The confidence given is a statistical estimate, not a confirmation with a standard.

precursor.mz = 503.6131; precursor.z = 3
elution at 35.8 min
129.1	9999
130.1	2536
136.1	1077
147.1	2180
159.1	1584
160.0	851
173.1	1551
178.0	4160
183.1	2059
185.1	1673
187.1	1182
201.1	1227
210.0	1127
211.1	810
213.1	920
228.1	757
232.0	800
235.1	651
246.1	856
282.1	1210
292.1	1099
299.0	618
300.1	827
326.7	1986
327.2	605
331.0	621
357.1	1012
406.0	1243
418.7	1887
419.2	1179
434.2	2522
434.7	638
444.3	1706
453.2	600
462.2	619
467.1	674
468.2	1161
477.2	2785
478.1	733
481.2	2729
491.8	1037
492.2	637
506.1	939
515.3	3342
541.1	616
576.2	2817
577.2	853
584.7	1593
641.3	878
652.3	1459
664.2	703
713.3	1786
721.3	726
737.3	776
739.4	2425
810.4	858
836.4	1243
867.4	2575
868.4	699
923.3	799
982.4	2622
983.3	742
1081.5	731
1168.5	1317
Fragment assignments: y1 147.1, y2 246.1, y4 477.2, y5 576.2, y6 713.3, y6^2 357.1, y7 810.4, y8 867.4, y8^2 434.2, y9 982.4, y9^2 491.8, y10 1081.5, y10^2 541.1, y11 1168.5, y11^2 584.7, y12^2 641.3, b9^2 467.1, y1-18 129.1, b2-18 210.0, y3 or y7^2 406.0, y4 iso1 478.1, y5 iso1 577.2, y8 iso1 868.4, y9 iso1 983.3
Proposed peptide: KVLSVDGPHVAC(cam)VK
Estimated confidence: 0.99
Next best: none
PTMs: carbamidomethylation on C12
Precursor mass error: -0.4 ppm
Matched intensity: 45%
Bond coverage: 11 of 13
Observed mass: 1507.817 Da
Order not shown by the fragments: K1-V2, A11-C12

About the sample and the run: The sample was digested using trypsin. The spectra were recorded with HCD fragmentation. Fragment masses are of low resolution, good to about 0.5 m/z.